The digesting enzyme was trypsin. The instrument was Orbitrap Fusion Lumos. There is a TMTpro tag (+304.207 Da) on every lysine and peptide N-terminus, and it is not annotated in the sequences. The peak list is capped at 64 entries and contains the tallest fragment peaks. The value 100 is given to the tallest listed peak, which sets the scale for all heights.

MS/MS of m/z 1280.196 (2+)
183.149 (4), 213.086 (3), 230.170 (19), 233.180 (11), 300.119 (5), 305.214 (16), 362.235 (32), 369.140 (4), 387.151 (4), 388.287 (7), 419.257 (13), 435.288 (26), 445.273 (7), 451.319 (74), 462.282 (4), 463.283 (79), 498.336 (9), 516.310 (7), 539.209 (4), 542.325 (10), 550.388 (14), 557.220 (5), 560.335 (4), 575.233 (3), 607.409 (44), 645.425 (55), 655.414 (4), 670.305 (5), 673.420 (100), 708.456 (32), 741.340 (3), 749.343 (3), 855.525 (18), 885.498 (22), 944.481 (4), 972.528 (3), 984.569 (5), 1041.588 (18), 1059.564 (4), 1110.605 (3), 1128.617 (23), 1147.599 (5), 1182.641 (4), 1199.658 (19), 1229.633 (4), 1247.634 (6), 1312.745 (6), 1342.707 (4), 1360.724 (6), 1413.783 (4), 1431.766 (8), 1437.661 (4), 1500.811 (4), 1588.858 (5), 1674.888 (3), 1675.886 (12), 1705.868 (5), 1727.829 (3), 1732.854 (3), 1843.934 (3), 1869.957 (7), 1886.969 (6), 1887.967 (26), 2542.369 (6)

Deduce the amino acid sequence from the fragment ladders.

The precursor appears at m/z 1280.196 with charge 2+; its neutral mass is 2558.377 Da.

The y-ion series, read from the C-terminus, with a start of 19.018 (water plus a proton):
y1 451.319: +432.301 = K(+304.21)
y2 550.388: +99.069 = V
y3 607.409: +57.021 = G
y4 708.456: +101.047 = T
y5 855.525: +147.069 = F
y6 984.569: +129.044 = E
y7 1041.588: +57.019 = G
y8 1128.617: +87.029 = S
y9 1199.658: +71.041 = A
y10 1312.745: +113.087 = L/I
y11 1413.783: +101.038 = T
y12 1500.811: +87.028 = S
y14 1674.888: +174.077 = tentatively S + S
y16 1886.969: +212.081 = a gap consistent with D + P
Taking the last y ion from MH+ leaves 672.42 = a gap (residues unknown)

b series, read from the N-terminus, starting from a proton (1.007):
b1 362.235: +361.228 = G with the terminal +304.21
b2 463.283: +101.048 = T
b3 560.335: +97.052 = P
b4 673.420: +113.085 = L/I
b6 885.498: +212.078 = a gap consistent with D + P
b7 972.528: +87.030 = S
b8 1059.564: +87.036 = S
b10 1247.634: +188.070 = a gap consistent with G + M, or S + T
b11 1360.724: +113.090 = L/I
b12 1431.766: +71.042 = A

Combined: GTPL{212.078}SSSTLASGEFTGVK. These steps give only the mass of each gap. Each L may be isoleucine.

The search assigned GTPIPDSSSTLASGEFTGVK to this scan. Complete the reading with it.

The gap of 212.078 is PD, calculated 212.080.
Peptide mass: 2558.372 Da (calculated).

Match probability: 99%
Peak annotations:
m/z 451.32: y(1)
m/z 550.39: y(2)
m/z 607.41: y(3)
m/z 708.46: y(4)
m/z 855.53: y(5)
m/z 984.57: y(6)
m/z 1041.59: y(7)
m/z 1128.62: y(8)
m/z 1199.66: y(9)
m/z 1312.75: y(10)
m/z 1413.78: y(11)
m/z 1500.81: y(12)
m/z 1674.89: y(14)
m/z 1886.97: y(16)
m/z 362.24: b(1)
m/z 463.28: b(2)
m/z 560.34: b(3)
m/z 673.42: b(4)
m/z 885.50: b(6)
m/z 972.53: b(7)
m/z 1059.56: b(8)
m/z 1247.63: b(10)
m/z 1360.72: b(11)
m/z 1431.77: b(12)
m/z 1110.61: y(8)-H2O
m/z 1182.64: y(9)-NH3
m/z 445.27: b(2)-H2O
m/z 542.33: b(3)-H2O
m/z 655.41: b(4)-H2O
m/z 1229.63: b(10)-H2O
m/z 1342.71: b(11)-H2O
m/z 435.29: a(2)
m/z 645.43: a(4)
m/z 213.09: PD internal
m/z 300.12: PDS internal
m/z 387.15: PDSS internal
m/z 575.23: PDSSST internal
m/z 305.21: whole tag